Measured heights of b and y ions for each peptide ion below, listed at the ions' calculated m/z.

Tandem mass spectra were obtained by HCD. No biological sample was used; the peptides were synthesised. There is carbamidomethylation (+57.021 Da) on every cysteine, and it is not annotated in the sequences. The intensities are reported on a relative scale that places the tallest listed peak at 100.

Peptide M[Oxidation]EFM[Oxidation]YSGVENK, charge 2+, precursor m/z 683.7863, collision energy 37
147.11 84 y1
261.16 100 y2
277.09 72 b2
390.20 49 y3
424.15 80 b3
489.27 10 y4
546.29 44 y5
571.19 9 b4
633.32 62 y6
796.38 55 y7
943.42 17 y8
1090.49 13 y9

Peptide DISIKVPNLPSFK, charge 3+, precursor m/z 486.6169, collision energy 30
147.11 4 y1
229.12 29 b2
239.64 8 y4++
294.18 5 y2
316.15 4 b3
381.21 5 y3
401.73 11 y7++
451.26 2 y8++
478.27 45 y4
515.31 33 y9++
571.85 7 y10++
591.35 5 y5
615.37 100 y11++
656.40 6 b6
705.39 3 y6
802.45 85 y7
867.49 7 b8
901.51 22 y8
1029.61 9 y9

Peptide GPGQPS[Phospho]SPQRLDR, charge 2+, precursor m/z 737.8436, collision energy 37
155.08 29 b2
175.12 100 y1
212.10 18 b3
290.15 7 y2
340.16 44 b4
403.23 11 y3
436.24 10 y7++
784.44 6 y6
871.47 4 y7

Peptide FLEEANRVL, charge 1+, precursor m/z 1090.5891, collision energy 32
261.16 18 b2
387.27 16 y3
390.20 22 b3
519.24 27 b4
572.35 62 y5
590.28 11 b5
701.39 78 y6
860.43 100 b7
959.49 29 b8

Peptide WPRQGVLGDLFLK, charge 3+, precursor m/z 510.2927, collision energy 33
147.11 21 y1
260.20 23 y2
313.16 5 b5++
362.70 4 b6++
403.24 4 y7++
407.27 13 y3
419.24 2 b7++
440.24 2 b3
505.26 5 b9++
520.35 19 y4
561.81 1 b10++
623.37 7 y11++
625.32 11 b5
635.38 8 y5
671.90 100 y12++
691.88 3 b12++
692.40 55 y6
724.39 20 b6
805.48 30 y7
837.47 1 b7
961.57 2 y9
1009.52 3 b9
1122.61 2 b10
1269.67 1 b11

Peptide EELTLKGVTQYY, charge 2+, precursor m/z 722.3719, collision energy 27
182.08 43 y1
259.09 33 b2
345.14 100 y2
372.18 11 b3
473.22 12 b4
550.30 16 b10++
574.25 7 y4
586.31 7 b5
631.83 8 b11++
714.40 2 b6
730.34 2 y6
771.42 5 b7
858.44 21 y7
870.49 24 b8
971.52 24 y8
1072.57 27 y9
1099.60 53 b10
1185.65 16 y10
1262.66 9 b11